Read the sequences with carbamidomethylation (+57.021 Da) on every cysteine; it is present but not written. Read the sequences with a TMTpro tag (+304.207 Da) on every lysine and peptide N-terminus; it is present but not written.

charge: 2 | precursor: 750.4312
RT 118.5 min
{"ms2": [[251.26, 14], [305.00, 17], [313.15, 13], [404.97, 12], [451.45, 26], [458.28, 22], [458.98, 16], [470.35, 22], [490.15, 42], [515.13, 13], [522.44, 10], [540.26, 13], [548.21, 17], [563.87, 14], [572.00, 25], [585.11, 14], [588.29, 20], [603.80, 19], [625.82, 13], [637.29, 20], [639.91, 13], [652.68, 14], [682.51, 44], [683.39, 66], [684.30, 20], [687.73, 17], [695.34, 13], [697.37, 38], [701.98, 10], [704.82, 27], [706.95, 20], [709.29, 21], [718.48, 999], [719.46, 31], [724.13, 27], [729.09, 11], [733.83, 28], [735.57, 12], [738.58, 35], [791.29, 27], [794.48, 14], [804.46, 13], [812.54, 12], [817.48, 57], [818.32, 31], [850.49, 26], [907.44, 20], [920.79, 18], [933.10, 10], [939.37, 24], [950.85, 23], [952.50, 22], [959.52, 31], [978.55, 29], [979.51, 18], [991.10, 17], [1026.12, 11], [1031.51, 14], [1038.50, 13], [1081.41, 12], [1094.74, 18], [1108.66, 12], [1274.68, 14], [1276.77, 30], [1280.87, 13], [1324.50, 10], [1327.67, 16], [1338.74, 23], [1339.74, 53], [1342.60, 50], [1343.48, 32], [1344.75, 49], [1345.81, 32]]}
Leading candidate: TAAFVLAM[Oxidation]LSR
Probability: 0.90
Modifications: oxidation on M8 | Calculated mass: 1498.8502 Da | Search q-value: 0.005 | Order taken from the database: T1-A3, F4-L6, M8-R11
Fragment ions:
907.44 b6+
952.50 y8+
978.55 b7+
979.51 b7+ isotope

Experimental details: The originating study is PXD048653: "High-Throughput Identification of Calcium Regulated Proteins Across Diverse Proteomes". Organism: Homo sapiens. The sample: strain: HEK293T; material: cell lysate, soluble fraction after heating; treatment: thermal gradient 42-62 °C (PISA); fraction: 3. Proteins were cut into peptides with trypsin. Run on Orbitrap Eclipse, fragmented with CID. Expect fragment mass errors of up to 0.5 m/z.